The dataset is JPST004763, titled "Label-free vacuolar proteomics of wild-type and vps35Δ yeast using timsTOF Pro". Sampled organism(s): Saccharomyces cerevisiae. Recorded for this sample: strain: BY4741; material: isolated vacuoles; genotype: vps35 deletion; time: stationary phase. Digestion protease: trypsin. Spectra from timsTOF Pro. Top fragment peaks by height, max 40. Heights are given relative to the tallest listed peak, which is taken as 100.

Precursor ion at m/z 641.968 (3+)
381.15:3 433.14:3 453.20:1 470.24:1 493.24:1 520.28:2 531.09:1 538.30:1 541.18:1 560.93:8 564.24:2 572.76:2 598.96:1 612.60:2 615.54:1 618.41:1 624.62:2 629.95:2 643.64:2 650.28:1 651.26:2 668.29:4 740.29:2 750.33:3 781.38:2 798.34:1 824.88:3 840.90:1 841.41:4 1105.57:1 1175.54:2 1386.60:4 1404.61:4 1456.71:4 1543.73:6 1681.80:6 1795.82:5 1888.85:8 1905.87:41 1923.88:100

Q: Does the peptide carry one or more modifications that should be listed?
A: No, none.

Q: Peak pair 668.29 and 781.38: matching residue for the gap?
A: A gap of 113.09 fits leucine or isoleucine (L/I), residue mass 113.08.

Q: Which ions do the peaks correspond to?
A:
520.28  y4
750.33  y6
1456.71  y12
1543.73  y13
840.90  y14++
560.93  y14+++
381.15  b3
668.29  b6
781.38  b7
1404.61  b12
824.88  b14++
650.28  b6-H2O
651.26  b6-NH3
1386.60  b12-H2O
1923.88  prec

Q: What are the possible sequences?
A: ENHSSIIQQHDDIMEK, probability 99%